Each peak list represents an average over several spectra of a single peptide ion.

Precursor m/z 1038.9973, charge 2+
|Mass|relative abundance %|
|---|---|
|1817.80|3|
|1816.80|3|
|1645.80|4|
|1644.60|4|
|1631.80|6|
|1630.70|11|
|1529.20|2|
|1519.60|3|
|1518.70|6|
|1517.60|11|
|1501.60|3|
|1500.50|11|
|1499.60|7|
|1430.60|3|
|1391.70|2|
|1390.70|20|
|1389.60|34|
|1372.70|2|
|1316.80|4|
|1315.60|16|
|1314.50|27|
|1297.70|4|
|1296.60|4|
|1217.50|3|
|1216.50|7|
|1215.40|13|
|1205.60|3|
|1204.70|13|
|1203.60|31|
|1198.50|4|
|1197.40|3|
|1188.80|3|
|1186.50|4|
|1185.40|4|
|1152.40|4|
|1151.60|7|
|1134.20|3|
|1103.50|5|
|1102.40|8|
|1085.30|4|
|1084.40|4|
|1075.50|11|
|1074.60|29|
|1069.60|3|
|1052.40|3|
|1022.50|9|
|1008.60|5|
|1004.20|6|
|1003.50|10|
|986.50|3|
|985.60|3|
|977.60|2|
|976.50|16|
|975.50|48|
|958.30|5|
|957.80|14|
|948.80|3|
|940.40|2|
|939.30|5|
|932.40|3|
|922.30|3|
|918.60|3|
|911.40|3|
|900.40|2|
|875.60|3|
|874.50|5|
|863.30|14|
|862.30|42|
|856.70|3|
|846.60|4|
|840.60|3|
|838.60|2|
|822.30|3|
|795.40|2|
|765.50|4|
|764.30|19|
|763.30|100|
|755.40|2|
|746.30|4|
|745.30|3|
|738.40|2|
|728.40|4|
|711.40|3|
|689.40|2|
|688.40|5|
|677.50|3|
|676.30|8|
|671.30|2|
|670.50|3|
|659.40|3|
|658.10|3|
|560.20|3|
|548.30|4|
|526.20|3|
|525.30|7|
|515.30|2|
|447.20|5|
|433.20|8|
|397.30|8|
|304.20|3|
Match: YPGELQWEVLVSQDEER, 99%
Modified residues: none
Elemental formula: C92H137N23O32
Calculated monoisotopic mass: 2075.9800 Da
Backbone bonds with an ion: 14 of 16
Labelled peaks:
y2: 304.20
y3: 433.20
b4: 447.20
y4: 548.30
b5: 560.20
y5: 676.30
b6: 688.40
b6+i: 689.40
y6-H2O: 745.30
y6-NH3: 746.30
y6: 763.30
y6+i: 764.30
y7: 862.30
y7+i: 863.30
b7: 874.50
b7+i: 875.60
y16^2: 957.80
y8: 975.50
y8+i: 976.50
b8-NH3: 986.50
b8: 1003.50
y9: 1074.60
y9+i: 1075.50
b9-H2O: 1084.40
b9: 1102.40
b9+i: 1103.50
b10-NH3: 1198.50
y10: 1203.60
y10+i: 1204.70
b10: 1215.40
b10+i: 1216.50
b11-H2O: 1296.60
b11-NH3: 1297.70
b11: 1314.50
b11+i: 1315.60
y11: 1389.60
y11+i: 1390.70
y12-H2O: 1499.60
y12: 1517.60
y12+i: 1518.70
y13: 1630.70
y13+i: 1631.80
y15: 1816.80
y15+i: 1817.80

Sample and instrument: Origin (species): Schizosaccharomyces pombe. Ions fragmented via CID. Fragment tolerance: 0.5 m/z.